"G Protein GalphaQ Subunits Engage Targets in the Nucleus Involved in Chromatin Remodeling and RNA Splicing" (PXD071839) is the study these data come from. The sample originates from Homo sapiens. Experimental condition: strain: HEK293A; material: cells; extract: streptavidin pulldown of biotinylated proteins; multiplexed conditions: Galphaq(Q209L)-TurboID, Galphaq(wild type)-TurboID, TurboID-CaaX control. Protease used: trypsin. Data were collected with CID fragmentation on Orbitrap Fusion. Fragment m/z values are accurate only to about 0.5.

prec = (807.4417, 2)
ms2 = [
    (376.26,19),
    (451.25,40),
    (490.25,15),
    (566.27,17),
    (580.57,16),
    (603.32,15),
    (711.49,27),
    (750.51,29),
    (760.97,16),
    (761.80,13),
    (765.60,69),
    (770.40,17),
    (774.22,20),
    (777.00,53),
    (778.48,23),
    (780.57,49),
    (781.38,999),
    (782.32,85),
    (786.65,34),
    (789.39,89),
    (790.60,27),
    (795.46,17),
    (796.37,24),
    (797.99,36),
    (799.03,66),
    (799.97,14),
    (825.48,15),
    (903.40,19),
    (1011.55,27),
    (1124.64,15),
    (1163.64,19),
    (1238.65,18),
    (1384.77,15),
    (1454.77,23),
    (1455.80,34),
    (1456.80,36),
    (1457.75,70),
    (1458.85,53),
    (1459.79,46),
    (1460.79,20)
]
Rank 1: (+304.21)-ANLGENMEK(+304.21)
Confidence: 0.90
PTMs: a TMTpro tag on the N-terminus and a TMTpro tag on K9
Chemical formula: C56[13C]14H118N14[15N]4O22S
Mass error: -3.2 ppm
Intensity explained: 10%
Cleavages seen: 5 of 8
Assignments: 451.25 = y1; 490.25 = b2; 603.32 = b3; 711.49 = y3; 789.39 = b5; 903.40 = b6; 1011.55 = y6